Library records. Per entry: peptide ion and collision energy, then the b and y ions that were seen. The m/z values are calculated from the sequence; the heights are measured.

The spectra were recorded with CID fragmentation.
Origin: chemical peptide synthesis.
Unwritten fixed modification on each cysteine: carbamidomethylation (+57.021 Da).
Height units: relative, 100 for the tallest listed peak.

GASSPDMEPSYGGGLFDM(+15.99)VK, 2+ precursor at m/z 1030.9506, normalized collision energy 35
```
> (393.22,1%) y3
> (508.24,2%) y4
> (646.25,2%) b7
> (655.31,3%) y5
> (775.29,12%) b8
> (825.42,2%) y7
> (872.35,1%) b9
> (879.89,35%) y16 2+
> (882.44,4%) y8
> (923.41,14%) y17 2+
> (939.46,20%) y9
> (959.38,2%) b10
> (966.92,6%) y18 2+
> (1102.52,5%) y10
> (1122.44,8%) b11
> (1179.46,2%) b12
> (1189.56,2%) y11
> (1236.48,1%) b13
> (1286.61,100%) y12
> (1406.59,3%) b15
> (1415.65,15%) y13
> (1546.69,6%) y14
> (1553.66,3%) b16
> (1668.68,2%) b17
> (1758.77,5%) y16
> (1815.72,1%) b18
> (1914.79,2%) b19
```

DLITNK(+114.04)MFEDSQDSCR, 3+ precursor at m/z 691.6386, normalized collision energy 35
```
> (229.12,11%) b2
> (335.15,3%) y2
> (342.20,9%) b3
> (376.65,3%) y6 2+
> (400.22,2%) b6 2+
> (422.18,9%) y3
> (434.17,4%) y7 2+
> (443.25,8%) b4
> (498.69,3%) y8 2+
> (537.21,20%) y4
> (539.27,8%) b8 2+
> (557.29,3%) b5
> (572.22,23%) y9 2+
> (603.79,10%) b9 2+
> (637.74,14%) y10 2+
> (661.31,10%) b10 2+
> (665.27,14%) y5
> (704.82,6%) b11 2+
> (752.30,11%) y6
> (758.81,13%) y11 2+
> (768.85,7%) b12 2+
> (799.43,6%) b6
> (815.83,20%) y12 2+
> (826.37,10%) b13 2+
> (866.36,100%) y13 2+
> (867.33,10%) y7
> (869.88,3%) b14 2+
> (922.90,60%) y14 2+
> (930.47,9%) b7
> (949.90,5%) b15 2+
> (996.37,3%) y8
> (1077.54,4%) b8
> (1143.44,1%) y9
> (1206.58,2%) b9
```

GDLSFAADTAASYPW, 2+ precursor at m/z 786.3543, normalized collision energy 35
```
> (286.14,2%) b3
> (302.15,100%) y2
> (373.17,6%) b4
> (465.21,38%) y3
> (520.24,12%) b5
> (552.25,25%) y4
> (591.28,57%) b6
> (623.28,28%) y5
> (662.31,69%) b7
> (694.32,24%) y6
> (777.34,24%) b8
> (795.37,9%) y7
> (878.39,15%) b9
> (910.39,78%) y8
> (949.43,30%) b10
> (981.43,33%) y9
> (1020.46,51%) b11
> (1052.47,30%) y10
> (1107.50,39%) b12
> (1199.54,17%) y11
> (1270.56,73%) b13
> (1286.57,9%) y12
> (1367.61,15%) b14
```

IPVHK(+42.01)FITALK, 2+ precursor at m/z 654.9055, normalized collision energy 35
```
> (211.14,2%) b2
> (260.20,3%) y2
> (310.21,3%) b3
> (331.23,4%) y3
> (382.73,1%) b6 2+
> (432.28,10%) y4
> (447.27,3%) b4
> (489.79,2%) b8 2+
> (500.30,39%) y8 2+
> (525.31,8%) b9 2+
> (545.37,4%) y5
> (549.84,20%) y9 2+
> (581.85,2%) b10 2+
> (598.36,100%) y10 2+
> (617.38,7%) b5
> (692.43,10%) y6
> (764.45,7%) b6
> (862.54,23%) y7
> (877.53,8%) b7
> (978.58,4%) b8
> (999.60,25%) y8
> (1049.61,13%) b9
> (1098.67,14%) y9
> (1162.70,16%) b10
> (1195.72,2%) y10
```

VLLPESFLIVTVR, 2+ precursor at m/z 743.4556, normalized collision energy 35
```
> (213.16,3%) b2
> (274.19,1%) y2
> (326.24,12%) b3
> (375.24,7%) y3
> (474.30,12%) y4
> (580.84,100%) y10 2+
> (587.39,7%) y5
> (637.38,56%) y11 2+
> (639.37,2%) b6
> (700.47,6%) y6
> (786.44,4%) b7
> (847.54,4%) y7
> (899.52,5%) b8
> (934.57,6%) y8
> (1012.61,8%) b9
> (1063.61,2%) y9
> (1111.68,5%) b10
> (1160.67,84%) y10
> (1273.75,7%) y11
```

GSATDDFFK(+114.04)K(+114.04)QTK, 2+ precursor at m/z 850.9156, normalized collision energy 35
```
> (248.16,6%) y2
> (317.15,4%) b4
> (376.22,17%) y3
> (432.17,10%) b5
> (504.29,8%) y6 2+
> (547.20,10%) b6
> (577.82,15%) y7 2+
> (618.36,100%) y4
> (635.33,33%) y8 2+
> (663.31,2%) b10 2+
> (692.85,33%) y9 2+
> (694.27,17%) b7
> (727.34,7%) b11 2+
> (743.37,55%) y10 2+
> (777.86,33%) b12 2+
> (778.89,25%) y11 2+
> (822.40,54%) y12 2+
> (841.34,6%) b8
> (860.49,46%) y5
> (1007.56,75%) y6
> (1083.47,42%) b9
> (1154.63,55%) y7
> (1269.66,43%) y8
> (1325.61,24%) b10
> (1384.69,13%) y9
> (1453.67,19%) b11
> (1485.73,2%) y10
> (1554.72,4%) b12
```

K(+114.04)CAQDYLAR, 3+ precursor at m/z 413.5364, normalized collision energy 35
```
> (175.12,5%) y1
> (180.12,2%) y3 2+
> (237.61,2%) b3 2+
> (246.16,38%) y2
> (261.66,14%) y4 2+
> (301.64,18%) b4 2+
> (319.17,6%) y5 2+
> (359.24,100%) y3
> (383.20,8%) y6 2+
> (403.18,11%) b2
> (418.72,2%) y7 2+
> (440.68,45%) b6 2+
> (474.21,10%) b3
> (497.23,23%) b7 2+
> (498.73,10%) y8 2+
> (522.30,20%) y4
> (532.75,3%) b8 2+
> (602.27,6%) b4
> (637.33,23%) y5
> (717.30,8%) b5
> (880.36,2%) b6
```

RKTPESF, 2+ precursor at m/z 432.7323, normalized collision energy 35
```
> (166.09,32%) y1
> (242.16,2%) b4 2+
> (253.12,65%) y2
> (285.20,21%) b2
> (306.68,35%) b5 2+
> (350.19,97%) b6 2+
> (354.68,3%) y6 2+
> (382.16,2%) y3
> (386.25,30%) b3
> (479.21,35%) y4
> (483.30,3%) b4
> (580.26,8%) y5
> (612.35,100%) b5
> (699.38,17%) b6
```

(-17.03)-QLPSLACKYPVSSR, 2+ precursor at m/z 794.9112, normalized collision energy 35
```
> (262.15,1%) y2
> (322.18,3%) b3
> (349.18,6%) y3
> (409.21,6%) b4
> (448.25,2%) y4
> (498.75,4%) y8 2+
> (522.29,12%) b5
> (534.27,7%) y9 2+
> (545.30,100%) y5
> (590.81,9%) y10 2+
> (593.33,16%) b6
> (634.33,2%) y11 2+
> (682.85,79%) y12 2+
> (708.37,74%) y6
> (753.36,4%) b7
> (836.46,30%) y7
> (881.45,2%) b8
> (996.49,65%) y8
> (1044.52,31%) b9
> (1067.53,48%) y9
> (1141.57,1%) b10
> (1180.61,3%) y10
> (1240.64,4%) b11
> (1267.65,4%) y11
> (1414.70,1%) b13
```

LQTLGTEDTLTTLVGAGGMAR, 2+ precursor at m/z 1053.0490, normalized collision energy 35
```
> (343.20,2%) b3
> (434.22,4%) y4
> (456.28,2%) b4
> (466.75,1%) y10 2+
> (491.24,23%) y5
> (562.28,11%) y6
> (614.35,2%) b6
> (619.30,100%) y7
> (718.37,51%) y8
> (743.39,3%) b7
> (825.41,1%) y17 2+
> (831.45,31%) y9
> (858.42,6%) b8
> (881.95,5%) y18 2+
> (932.50,49%) y10
> (959.47,4%) b9
> (996.51,1%) y20 2+
> (1033.55,44%) y11
> (1072.55,5%) b10
> (1146.63,17%) y12
> (1173.60,6%) b11
> (1247.68,15%) y13
> (1274.65,4%) b12
> (1362.70,22%) y14
> (1387.73,7%) b13
> (1486.80,18%) b14
> (1491.75,13%) y15
> (1543.82,4%) b15
> (1592.79,7%) y16
> (1614.86,8%) b16
> (1649.82,21%) y17
> (1671.88,2%) b17
> (1762.90,5%) y18
> (1859.94,2%) b19
> (1863.95,4%) y19
> (1930.98,2%) b20
```

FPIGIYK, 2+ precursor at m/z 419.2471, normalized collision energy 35
```
> (147.11,3%) y1
> (245.13,17%) b2
> (297.19,4%) y5 2+
> (310.18,4%) y2
> (345.71,100%) y6 2+
> (358.21,5%) b3
> (480.28,24%) y4
> (528.32,2%) b5
> (593.37,54%) y5
> (690.42,39%) y6
> (691.38,18%) b6
```

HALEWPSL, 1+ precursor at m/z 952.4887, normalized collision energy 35
```
> (316.19,6%) y3
> (322.19,2%) b3
> (451.23,12%) b4
> (502.27,8%) y4
> (637.31,100%) b5
> (734.36,11%) b6
> (744.39,3%) y6
> (821.39,11%) b7
```

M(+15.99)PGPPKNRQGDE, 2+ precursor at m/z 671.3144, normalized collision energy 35
```
> (245.10,3%) b2
> (302.12,2%) b3
> (448.17,2%) y4
> (472.23,3%) y8 2+
> (520.76,19%) y9 2+
> (540.27,10%) b10 2+
> (549.27,100%) y10 2+
> (597.80,36%) y11 2+
> (604.27,3%) y5
> (624.32,6%) b6
> (718.31,6%) y6
> (943.46,4%) y8
> (1040.51,11%) y9
> (1097.53,6%) y10
```